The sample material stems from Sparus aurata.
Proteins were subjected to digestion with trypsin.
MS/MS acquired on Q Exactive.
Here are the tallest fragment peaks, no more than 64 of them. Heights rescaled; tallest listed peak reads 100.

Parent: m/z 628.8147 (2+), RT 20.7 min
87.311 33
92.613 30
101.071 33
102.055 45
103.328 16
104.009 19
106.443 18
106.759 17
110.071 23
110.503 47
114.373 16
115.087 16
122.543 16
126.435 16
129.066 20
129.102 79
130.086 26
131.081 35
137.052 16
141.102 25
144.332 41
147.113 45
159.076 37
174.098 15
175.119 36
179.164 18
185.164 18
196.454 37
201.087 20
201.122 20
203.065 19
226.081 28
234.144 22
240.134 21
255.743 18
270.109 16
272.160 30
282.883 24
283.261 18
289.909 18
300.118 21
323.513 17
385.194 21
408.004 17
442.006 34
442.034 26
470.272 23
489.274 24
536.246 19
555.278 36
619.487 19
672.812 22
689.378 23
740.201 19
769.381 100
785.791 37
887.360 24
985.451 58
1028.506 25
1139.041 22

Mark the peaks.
{"y1 +K": 147.113, "y2 +S": 234.144, "y4 +HV": 470.272, "y7 +PSD": 769.381, "y7++": 385.194, "y9 +SE": 985.451, "b2 +SA": 159.076, "b3 +I": 272.160, "y1-H2O": 129.102, "y1-NH3": 130.086, "a2": 131.081, "int(PSD)": 300.118, "int(PSDHV)": 536.246, "immonium E": 102.055, "immonium H": 110.071}

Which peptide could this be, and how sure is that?
SAISEPSDHVSK - 90%